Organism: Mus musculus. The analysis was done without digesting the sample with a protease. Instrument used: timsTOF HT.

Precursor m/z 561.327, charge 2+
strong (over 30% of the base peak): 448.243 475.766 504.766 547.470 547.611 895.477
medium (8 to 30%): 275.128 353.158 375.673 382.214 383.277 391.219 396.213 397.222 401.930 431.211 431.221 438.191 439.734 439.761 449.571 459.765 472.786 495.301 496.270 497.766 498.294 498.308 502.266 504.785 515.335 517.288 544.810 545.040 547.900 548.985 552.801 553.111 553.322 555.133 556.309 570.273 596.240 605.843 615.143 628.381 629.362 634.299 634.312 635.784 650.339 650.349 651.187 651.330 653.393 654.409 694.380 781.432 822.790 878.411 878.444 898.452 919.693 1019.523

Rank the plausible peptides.
- LINEHRILN	99%

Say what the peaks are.
382.214: b6++, 383.277: RIL internal, 391.219: y6++, 439.734: y7-NH3++, 448.243: y7++, 495.301: b8++, 496.270: y8-NH3++, 498.308: y4-NH3, 504.785: y8++, 515.335: y4, 781.432: y6, 878.444: y7-NH3, 895.477: y7